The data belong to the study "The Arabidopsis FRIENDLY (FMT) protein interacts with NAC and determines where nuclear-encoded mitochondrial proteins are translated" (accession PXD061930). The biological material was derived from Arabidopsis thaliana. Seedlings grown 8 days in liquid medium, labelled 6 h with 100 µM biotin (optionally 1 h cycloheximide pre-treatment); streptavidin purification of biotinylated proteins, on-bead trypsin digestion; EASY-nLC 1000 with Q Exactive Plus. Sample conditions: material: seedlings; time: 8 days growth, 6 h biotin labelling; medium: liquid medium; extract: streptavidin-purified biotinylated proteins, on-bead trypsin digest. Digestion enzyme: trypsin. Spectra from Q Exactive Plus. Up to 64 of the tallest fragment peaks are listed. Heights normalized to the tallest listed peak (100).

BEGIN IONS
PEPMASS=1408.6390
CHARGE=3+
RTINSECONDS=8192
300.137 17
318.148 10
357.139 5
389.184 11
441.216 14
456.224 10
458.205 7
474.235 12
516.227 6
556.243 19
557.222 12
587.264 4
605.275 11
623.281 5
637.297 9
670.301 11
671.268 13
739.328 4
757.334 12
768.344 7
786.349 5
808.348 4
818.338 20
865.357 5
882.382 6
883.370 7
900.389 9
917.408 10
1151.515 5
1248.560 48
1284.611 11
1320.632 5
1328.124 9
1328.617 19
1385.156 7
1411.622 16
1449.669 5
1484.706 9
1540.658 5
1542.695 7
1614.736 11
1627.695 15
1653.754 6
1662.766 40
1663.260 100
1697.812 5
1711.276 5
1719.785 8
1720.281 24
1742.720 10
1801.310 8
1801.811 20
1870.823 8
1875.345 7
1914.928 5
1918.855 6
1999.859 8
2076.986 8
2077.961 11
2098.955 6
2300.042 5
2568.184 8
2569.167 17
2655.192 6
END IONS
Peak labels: 1663.260 y30^2 M+1 | 1248.560 y10 | 1662.766 y30^2 | 1720.281 y31^2 M+1 | 818.338 y6 | 1801.811 y32^2 M+1 | 1328.617 y23^2 M+1 | 556.243 y4 | 300.137 b3-18 | 2569.167 y22 M+1 | 1411.622 y11 | 1627.695 y13 | 441.216 y3 | 671.268 y5 | 557.222 internal-PGSDAE | 605.275 b6-18 | 1284.611 y22^2 | 389.184 b4 | 1742.720 y14 | 318.148 b3 | 917.408 y7 | 1328.124 y23^2 | 900.389 b8 | 1484.706 y26^2 | 1999.859 y16 | 2568.184 y22 | 1870.823 y15 | 1719.785 y31^2 | 1801.310 y32^2 | 883.370 b8-17 | 768.344 b7-18 | 458.205 b5-18 | 2655.192 y23 | 882.382 b8-18 | 2098.955 y17 | 1653.754 y30-18^2 | 357.139 internal-PGSD | 1711.276 y31-17^2 | 1540.658 y12 | 623.281 b6 | 786.349 b7 | 1151.515 y9
Hits:
1. MSVASFYNPGSDAEISPATSLVEKDSEYPSFVFDDYMK (confident)
Formula: C189H275N41O65S2
Mass error: +0.9 ppm
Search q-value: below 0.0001